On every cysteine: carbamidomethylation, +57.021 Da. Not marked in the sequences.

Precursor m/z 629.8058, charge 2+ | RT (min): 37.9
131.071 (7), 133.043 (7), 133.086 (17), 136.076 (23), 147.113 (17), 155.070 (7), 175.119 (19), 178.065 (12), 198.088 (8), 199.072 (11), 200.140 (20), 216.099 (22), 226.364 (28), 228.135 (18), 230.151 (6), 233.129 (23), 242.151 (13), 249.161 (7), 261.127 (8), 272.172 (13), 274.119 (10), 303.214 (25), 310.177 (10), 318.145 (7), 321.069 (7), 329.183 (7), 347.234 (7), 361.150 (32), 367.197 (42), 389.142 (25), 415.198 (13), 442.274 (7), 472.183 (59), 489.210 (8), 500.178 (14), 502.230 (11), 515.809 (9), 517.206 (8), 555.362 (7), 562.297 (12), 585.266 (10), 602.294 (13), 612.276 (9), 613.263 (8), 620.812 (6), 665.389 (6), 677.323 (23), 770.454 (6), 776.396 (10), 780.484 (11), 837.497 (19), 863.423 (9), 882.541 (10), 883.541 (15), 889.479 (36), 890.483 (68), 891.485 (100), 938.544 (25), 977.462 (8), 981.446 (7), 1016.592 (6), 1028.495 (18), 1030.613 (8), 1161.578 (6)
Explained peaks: 133.043 (a1), 175.119 (y1), 272.172 (y2), 321.069 (b2), 555.362 (y5), 837.497 (y8), 938.544 (y9)
Best candidate: CCTGPQGLLPR (90%)
Formula: C51H87N17O16S2; Explained intensity: 9%; Backbone bonds with an ion: 5 of 10; Order not fixed by the main ion series: G4-Q6, G7-L9

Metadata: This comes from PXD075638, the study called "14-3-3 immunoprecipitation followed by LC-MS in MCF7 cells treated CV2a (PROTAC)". Biological source: Homo sapiens. Sample conditions: strain: MCF7; material: cells; extract: pan-14-3-3 immunoprecipitation. The peptides result from digestion with trypsin. Acquisition: HCD on Orbitrap Exploris 480.